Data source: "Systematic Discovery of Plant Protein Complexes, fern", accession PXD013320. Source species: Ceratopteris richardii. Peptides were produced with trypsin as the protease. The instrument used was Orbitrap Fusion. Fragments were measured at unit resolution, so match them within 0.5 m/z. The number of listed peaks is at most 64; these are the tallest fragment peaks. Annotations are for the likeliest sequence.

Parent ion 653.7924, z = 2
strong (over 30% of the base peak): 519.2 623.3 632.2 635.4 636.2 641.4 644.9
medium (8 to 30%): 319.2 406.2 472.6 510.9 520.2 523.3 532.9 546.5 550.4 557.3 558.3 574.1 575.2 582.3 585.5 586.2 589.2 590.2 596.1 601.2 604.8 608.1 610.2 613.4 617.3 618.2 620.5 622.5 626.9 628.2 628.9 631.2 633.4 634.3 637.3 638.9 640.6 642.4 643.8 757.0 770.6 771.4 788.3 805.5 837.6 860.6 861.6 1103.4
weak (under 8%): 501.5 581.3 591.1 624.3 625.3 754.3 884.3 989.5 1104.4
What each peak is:
y3	319.2
y4	406.2
y5	519.2
b7	788.3
b10	1103.4
b5-H2O	557.3
b5-NH3	558.3
b8-NH3	884.3
prec-H2O++	644.9
y5 isotope	520.2
Call: SDENENVLSDGK (very high)
Modifications: none | Elemental formula: C51H83N15O25 | Precursor mass error: +1.4 ppm | Intensity explained: 22% | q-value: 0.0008